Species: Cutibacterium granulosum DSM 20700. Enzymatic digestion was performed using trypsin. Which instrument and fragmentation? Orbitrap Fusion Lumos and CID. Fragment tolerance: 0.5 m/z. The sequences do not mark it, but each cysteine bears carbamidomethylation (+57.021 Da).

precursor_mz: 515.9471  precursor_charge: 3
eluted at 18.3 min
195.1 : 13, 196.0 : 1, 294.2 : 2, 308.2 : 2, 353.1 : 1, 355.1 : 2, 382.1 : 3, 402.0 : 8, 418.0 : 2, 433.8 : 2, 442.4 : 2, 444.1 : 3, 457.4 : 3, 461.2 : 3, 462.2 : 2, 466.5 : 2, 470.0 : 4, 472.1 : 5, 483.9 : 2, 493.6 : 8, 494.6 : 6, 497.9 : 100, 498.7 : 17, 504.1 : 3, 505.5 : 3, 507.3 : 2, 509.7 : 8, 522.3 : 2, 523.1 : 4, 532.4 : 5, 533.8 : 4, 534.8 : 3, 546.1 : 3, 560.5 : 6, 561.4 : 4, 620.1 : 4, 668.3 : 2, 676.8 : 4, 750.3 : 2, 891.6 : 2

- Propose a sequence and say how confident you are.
  GHIITNNHVVAGASR (0.99)

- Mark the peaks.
  b2 (195.1) | b9++ (493.6) | y6 (560.5) | y12++ (620.1) | y5 (461.2) | b7 (750.3) | b3 (308.2) | b5 (522.3)